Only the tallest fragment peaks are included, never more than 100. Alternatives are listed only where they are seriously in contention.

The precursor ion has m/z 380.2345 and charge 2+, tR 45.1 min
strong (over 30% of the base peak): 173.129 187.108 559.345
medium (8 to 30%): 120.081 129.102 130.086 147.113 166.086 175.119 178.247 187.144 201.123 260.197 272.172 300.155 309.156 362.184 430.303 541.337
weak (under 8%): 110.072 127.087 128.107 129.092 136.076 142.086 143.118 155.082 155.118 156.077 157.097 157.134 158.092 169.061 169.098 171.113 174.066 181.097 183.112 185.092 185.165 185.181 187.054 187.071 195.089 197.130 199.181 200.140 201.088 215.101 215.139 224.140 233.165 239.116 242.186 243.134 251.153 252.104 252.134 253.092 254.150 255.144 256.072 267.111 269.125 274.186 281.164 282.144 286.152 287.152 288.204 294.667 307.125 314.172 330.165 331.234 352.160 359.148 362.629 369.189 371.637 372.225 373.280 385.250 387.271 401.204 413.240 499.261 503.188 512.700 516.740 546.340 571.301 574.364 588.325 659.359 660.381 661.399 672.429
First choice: SLEGILK, probability 99%
Chemical formula: C34H62N8O11; Calculated monoisotopic mass: 758.4538 Da; Matched intensity: 44%; Bond coverage: 6 of 6; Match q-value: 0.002; Precursor neutral mass: 758.454 Da
Peak annotations: {"a2+": 173.129, "y5+": 559.345, "y2+": 260.197, "LEG internal": 300.155, "y1+": 147.113, "y1-H2O+": 129.102, "y4+": 430.303, "b2+": 201.123, "y5-H2O+": 541.337, "y1-NH3+": 130.086, "y2-H2O+": 242.186, "y6+": 672.429, "LEG-H2O internal": 282.144, "y3+": 373.280, "b2-H2O+": 183.112, "LEGI internal": 413.240, "b3+": 330.165}

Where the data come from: Species: Moorella thermoacetica ATCC 39073. Recorded for this sample: strain: ATCC 39073. Digestion of the proteins employed trypsin. Data were collected with HCD fragmentation on Orbitrap Fusion Lumos.